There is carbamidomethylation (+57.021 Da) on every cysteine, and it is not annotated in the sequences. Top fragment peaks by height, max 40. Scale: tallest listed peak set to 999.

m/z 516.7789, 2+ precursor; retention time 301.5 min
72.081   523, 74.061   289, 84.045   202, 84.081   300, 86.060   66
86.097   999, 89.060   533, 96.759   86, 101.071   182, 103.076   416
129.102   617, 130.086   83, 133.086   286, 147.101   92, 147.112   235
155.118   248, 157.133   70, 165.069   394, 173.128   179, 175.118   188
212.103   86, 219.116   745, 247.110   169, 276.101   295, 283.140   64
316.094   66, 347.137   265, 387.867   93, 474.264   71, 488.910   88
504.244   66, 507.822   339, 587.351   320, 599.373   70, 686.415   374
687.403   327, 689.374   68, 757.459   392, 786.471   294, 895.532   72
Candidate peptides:
1. M(+15.99)QAVIELGR [99%]
Modifications: oxidation on M1 | Molecular formula: C43H77N13O14S | Calculated monoisotopic mass: 1031.5434 Da | Precursor mass error: -0.1 ppm | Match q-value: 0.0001 | Protein: isoleucine--tRNA ligase (TRIADDRAFT_25814, B3RWY6) | Neutral mass: 1031.543 Da
Peaks accounted for:
86.097,immonium L/I
72.081,immonium V
757.459,y7
686.415,y6
587.351,y5
276.101,b2
347.137,b3
84.045,immonium E-H2O
175.118,y1
101.071,immonium Q
212.103,b2-CH4SO
474.264,y4
283.140,b3-CH4SO

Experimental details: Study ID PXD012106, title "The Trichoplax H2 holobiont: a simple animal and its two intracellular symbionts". Sample source (organism): Trichoplax sp. H2. Experimental condition: material: whole animals. Cleavage enzyme: trypsin. Instrument and fragmentation method: Q Exactive, HCD.